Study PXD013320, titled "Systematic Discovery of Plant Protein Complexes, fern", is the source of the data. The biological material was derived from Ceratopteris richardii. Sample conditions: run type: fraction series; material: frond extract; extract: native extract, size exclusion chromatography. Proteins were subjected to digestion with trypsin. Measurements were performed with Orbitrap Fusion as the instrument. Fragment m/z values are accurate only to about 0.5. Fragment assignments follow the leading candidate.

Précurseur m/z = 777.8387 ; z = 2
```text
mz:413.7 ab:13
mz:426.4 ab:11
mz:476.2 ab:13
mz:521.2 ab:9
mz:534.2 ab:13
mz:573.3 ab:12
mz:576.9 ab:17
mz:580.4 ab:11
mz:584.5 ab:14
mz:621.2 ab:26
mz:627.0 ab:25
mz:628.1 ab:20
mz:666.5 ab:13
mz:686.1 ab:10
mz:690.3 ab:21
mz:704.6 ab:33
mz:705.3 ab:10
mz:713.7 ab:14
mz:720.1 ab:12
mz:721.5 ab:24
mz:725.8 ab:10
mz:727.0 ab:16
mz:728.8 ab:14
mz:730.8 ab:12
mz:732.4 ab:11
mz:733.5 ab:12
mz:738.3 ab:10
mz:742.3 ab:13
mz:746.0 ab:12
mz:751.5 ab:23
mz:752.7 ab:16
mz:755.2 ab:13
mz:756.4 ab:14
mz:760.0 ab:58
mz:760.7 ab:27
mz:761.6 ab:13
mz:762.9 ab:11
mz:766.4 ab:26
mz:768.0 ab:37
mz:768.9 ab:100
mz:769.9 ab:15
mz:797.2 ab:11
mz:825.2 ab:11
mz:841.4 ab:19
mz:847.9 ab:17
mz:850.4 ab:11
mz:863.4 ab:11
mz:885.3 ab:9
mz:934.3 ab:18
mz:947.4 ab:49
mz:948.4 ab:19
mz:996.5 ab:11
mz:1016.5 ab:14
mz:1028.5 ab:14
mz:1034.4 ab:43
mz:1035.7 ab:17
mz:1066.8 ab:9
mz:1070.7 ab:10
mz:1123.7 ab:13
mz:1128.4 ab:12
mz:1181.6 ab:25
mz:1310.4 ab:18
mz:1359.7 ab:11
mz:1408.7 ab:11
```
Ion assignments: y4 (534.2) | y5 +S (621.2) | y7 +ND (850.4) | y8 +P (947.4) | y9 +S (1034.4) | y10 +F (1181.6) | y11 +E (1310.4) | y12^2 +P (704.6) | b4 (521.2) | b6 +SP (705.3) | b8 +ND (934.3) | precursor-H2O^2 (768.9) | y8 M+1 (948.4)
Proposed peptide: FPEFSPNDSTEER
Assignment confidence: high, 99%
Modified residues: none
Chemical formula: C67H95N17O26
Monoisotopic mass: 1553.6634 Da
Precursor mass error: -0.4 ppm
Intensity explained: 32%
Bond coverage: 8 of 12
Protein: Tubulin--tyrosine ligase-like protein 12 SET-like domain-containing protein (KP509_26G055800, A0A8T2RN94)
Position in protein: 377-389
Protein's organism: Ceratopteris richardii
Neutral mass: 1553.663 Da